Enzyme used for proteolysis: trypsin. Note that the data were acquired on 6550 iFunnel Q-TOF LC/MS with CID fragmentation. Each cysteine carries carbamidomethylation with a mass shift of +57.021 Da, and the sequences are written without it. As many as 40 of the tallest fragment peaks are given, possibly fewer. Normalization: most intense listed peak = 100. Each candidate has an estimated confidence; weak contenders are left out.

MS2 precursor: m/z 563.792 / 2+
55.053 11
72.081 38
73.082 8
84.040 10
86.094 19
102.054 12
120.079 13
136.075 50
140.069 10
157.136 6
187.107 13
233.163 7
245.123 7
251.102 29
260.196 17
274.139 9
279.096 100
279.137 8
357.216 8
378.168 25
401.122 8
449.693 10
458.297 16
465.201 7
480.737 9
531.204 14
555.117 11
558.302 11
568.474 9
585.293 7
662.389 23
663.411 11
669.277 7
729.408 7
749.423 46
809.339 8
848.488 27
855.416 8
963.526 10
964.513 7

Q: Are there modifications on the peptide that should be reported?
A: None to report.

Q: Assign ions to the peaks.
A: 260.196 (y2+ +LK); 458.297 (y4+ +PT); 662.389 (y6+ +GF); 749.423 (y7+ +S); 848.488 (y8+ +V); 963.526 (y9+ +D); 279.096 (b2+ +YD); 378.168 (b3+ +V); 465.201 (b4+ +S); 669.277 (b6+ +GF); 251.102 (a2+); 187.107 (internal VS); 72.081 (V immonium); 86.094 (L/I immonium); 120.079 (F immonium); 136.075 (Y immonium)

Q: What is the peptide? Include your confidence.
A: YDVSGFPTLK (prob. 99%)

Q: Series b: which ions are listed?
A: b2, b3, b4 and b6.

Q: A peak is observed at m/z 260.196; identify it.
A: m/z 260.196 is assigned as y2+, that is, the last 2 residues (LK), charge 1+.

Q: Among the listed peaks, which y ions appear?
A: y2, y4, y6, y7, y8 and y9.

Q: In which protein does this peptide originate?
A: protein disulfide-isomerase (L484_001906, W9R6P5, Morus notabilis), residues 213 to 222.